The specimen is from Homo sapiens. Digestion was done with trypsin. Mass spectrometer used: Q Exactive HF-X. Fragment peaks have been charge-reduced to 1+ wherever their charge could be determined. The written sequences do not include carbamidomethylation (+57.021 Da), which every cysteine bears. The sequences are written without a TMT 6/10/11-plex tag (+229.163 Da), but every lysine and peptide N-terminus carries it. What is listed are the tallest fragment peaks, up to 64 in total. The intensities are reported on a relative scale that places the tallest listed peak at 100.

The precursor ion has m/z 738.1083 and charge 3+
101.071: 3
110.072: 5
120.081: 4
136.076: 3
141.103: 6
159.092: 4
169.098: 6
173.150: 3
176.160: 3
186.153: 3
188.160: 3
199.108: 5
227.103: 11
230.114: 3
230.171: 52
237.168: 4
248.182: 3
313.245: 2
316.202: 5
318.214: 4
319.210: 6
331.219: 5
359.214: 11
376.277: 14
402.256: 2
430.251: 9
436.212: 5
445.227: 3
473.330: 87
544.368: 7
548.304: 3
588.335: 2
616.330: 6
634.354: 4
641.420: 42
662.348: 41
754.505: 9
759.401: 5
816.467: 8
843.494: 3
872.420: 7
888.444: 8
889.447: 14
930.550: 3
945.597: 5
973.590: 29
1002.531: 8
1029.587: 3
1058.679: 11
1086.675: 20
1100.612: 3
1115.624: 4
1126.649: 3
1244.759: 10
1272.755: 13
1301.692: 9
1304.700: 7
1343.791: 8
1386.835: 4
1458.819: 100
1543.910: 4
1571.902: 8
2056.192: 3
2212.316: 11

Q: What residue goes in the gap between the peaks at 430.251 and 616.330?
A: With a residue mass of 186.079, tryptophan (W) matches the gap of 186.079.

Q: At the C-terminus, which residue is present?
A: Lysine (K)

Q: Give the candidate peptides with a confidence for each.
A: EAWKIWADIPAPK
Conf.: 0.99
Runners-up: nothing close

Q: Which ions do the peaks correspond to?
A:
mz,ion
1458.82,b8
473.33,y2
230.17,cleaved tag
641.42,y4
973.59,b4
1086.68,b5
376.28,y1
1272.76,b6
359.21,b1
1058.68,a5
2212.32,precursor
1244.76,a6
430.25,b2
754.51,y5
1571.90,b9
1343.79,b7
544.37,y3
141.10,int. PA-CO
169.10,int. PA
616.33,b3
945.60,a4
331.22,a1
237.17,y2 2+
1543.91,a9
159.09,imm W
1126.65,y8
588.34,a3
402.26,a2